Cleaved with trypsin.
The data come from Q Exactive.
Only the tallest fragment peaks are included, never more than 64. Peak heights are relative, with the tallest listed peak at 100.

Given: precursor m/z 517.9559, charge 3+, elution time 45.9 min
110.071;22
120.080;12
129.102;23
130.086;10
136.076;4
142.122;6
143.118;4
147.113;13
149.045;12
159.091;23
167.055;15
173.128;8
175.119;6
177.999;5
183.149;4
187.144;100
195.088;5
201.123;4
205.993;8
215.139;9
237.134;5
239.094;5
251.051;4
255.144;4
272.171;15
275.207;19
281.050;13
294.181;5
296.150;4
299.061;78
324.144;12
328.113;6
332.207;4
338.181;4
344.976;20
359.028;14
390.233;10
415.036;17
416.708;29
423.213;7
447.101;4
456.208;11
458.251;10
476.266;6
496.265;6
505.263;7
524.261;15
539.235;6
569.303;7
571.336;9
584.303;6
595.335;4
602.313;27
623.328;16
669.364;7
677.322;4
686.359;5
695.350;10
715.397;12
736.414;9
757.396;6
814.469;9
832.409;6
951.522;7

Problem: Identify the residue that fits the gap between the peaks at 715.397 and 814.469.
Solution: Subtraction gives 99.072, which matches the residue mass of valine (V) (99.068).

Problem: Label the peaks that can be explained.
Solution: 147.113 -> y1 +K | 275.207 -> y2 +K | 390.233 -> y3 +D | 505.263 -> y4 +D | 602.313 -> y5 +P | 715.397 -> y6 +L | 814.469 -> y7 +V | 951.522 -> y8 +H | 476.266 -> y8 2+ | 569.303 -> y9 2+ +W | 669.364 -> y11 2+ +SI | 215.139 -> b2 +TI | 129.102 -> y1-H2O | 130.086 -> y1-NH3 | 584.303 -> y5-H2O | 187.144 -> a2 | 328.113 -> int(PDD) | 423.213 -> int(WHV) | 456.208 -> int(PDDK) | 524.261 -> int(SIWH) | 110.071 -> immonium H | 159.091 -> immonium W

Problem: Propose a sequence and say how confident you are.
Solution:
1) TISIWHVLPDDKK, high, 99%

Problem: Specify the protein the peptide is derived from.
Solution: mitogen-activated protein kinase kinase kinase (MAP3K5, A0A8C0M897), residues 577 to 589.

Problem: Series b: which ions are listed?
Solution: b2.

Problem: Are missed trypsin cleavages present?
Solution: 1 left uncut: after K12.